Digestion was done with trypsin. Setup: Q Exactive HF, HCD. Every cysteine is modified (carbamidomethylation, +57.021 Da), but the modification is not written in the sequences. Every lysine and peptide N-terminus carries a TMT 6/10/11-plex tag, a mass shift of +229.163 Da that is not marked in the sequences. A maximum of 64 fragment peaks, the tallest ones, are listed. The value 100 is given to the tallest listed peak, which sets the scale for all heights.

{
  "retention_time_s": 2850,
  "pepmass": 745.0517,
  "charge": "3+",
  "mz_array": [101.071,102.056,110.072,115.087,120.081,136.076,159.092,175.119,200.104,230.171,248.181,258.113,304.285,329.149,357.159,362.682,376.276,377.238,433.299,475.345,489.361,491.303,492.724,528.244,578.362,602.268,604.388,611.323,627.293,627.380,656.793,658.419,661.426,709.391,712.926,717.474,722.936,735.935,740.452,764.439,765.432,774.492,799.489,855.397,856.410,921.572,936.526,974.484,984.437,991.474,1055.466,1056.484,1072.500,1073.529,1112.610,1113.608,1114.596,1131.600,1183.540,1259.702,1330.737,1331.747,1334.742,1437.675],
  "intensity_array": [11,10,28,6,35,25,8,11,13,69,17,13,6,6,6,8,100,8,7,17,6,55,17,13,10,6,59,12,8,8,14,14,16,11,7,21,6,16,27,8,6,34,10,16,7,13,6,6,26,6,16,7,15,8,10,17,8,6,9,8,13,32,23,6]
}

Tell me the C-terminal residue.
Lysine (K)

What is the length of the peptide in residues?
Peptide length = 15 residues.

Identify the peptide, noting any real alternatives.
YM(ox)SPMEAQEFGILDK
Reliability: confident

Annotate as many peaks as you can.
imm. Q 101.071
imm. E 102.056
imm. F 120.081
imm. Y 136.076
intact tag 230.171
y_1 376.276
y_2 491.303
y_3 604.388
y_4 717.474
y_5 774.492
b_5 855.397
b_6 984.437
b_7-CH4SO 991.474
b_7 1055.466
b_8 1183.540

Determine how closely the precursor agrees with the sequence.
m/z calculated: 745.0477. Resulting error: +5.4 ppm.